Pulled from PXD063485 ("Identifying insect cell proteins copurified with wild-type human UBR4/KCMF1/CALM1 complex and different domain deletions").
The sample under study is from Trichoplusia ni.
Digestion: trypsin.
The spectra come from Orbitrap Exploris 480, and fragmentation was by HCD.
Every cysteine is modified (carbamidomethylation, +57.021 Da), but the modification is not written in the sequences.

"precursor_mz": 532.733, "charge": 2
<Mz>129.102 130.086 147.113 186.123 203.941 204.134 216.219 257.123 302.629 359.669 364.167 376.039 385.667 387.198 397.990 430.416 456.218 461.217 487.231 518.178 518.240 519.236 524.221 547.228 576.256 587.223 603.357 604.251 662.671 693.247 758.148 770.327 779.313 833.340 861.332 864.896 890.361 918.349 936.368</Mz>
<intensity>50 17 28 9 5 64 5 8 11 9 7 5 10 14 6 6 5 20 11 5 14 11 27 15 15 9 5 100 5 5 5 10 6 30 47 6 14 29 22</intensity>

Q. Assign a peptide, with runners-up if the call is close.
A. RETCGPCGK [near certain]

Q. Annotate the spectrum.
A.
- 129.102: y1-H2O
- 130.086: y1-NH3
- 147.113: y1
- 186.123: y2-H2O
- 204.134: y2
- 302.629: b5^2
- 364.167: y3
- 387.198: b3
- 461.217: y4
- 518.240: y5
- 519.236: a4
- 524.221: prec-NH3^2
- 547.228: b4
- 576.256: a5
- 587.223: b5-NH3
- 604.251: b5
- 779.313: y7
- 833.340: a7
- 861.332: b7
- 890.361: a8
- 918.349: b8

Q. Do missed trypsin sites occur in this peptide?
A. 1 altogether: after R1.

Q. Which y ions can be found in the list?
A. y1, y2, y3, y4, y5 and y7.